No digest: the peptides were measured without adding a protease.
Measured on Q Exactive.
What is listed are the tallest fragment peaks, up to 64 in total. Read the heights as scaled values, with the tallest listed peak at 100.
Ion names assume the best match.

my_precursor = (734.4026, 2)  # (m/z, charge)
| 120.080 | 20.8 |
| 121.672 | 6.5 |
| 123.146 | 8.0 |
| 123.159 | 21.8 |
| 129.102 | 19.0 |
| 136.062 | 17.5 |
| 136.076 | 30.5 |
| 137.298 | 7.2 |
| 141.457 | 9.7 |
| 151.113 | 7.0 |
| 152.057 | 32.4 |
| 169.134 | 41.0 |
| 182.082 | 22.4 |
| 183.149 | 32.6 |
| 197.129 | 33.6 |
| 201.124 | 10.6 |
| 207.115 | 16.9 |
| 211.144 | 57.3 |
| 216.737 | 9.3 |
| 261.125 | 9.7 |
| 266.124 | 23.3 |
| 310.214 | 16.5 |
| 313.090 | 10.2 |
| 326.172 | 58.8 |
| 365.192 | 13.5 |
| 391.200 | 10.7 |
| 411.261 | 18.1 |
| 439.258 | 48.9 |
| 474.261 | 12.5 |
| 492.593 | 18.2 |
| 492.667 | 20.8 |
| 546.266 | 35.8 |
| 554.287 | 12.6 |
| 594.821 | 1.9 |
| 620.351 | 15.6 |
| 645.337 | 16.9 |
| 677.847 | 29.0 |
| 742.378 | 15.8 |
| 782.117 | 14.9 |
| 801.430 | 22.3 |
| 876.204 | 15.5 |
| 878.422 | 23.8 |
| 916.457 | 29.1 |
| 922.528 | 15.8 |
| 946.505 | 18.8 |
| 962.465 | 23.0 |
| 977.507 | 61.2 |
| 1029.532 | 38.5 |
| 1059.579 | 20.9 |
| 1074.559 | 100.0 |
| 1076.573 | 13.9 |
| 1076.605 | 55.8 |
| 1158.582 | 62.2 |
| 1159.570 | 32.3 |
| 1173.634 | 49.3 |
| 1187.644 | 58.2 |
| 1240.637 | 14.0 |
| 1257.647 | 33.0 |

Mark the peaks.
- y(10), 1158.582
- internal PVE, 326.172
- b(11), 1187.644
- b(2), 211.144
- b(4), 439.258
- y(9), 1029.532
- y(4), 546.266
- y(11), 1257.647
- a(2), 183.149
- imm. Y, 136.076
- y(8), 916.457
- y(12)++, 677.847
- y(1), 182.082
- y(7), 801.430
- b(10), 1059.579
- a(4), 411.261
- y(5), 645.337
- b(3), 310.214
- b(9), 922.528
- y(11)-NH3, 1240.637
- internal VHQ, 365.192
- internal PVEID, 554.287
- y(3)-H2O, 391.200

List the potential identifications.
IPVEIDGVVHQVY [99%]

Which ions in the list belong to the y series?
y1, y4, y5, y7, y8, y9, y10, y11 and y12.

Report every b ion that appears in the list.
b2, b3, b4, b9, b10 and b11.

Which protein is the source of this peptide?
Carboxy-terminal domain RNA polymerase II polypeptide A small phosphatase 1 (CTDSP1, Q9GZU7), residues 116 to 128.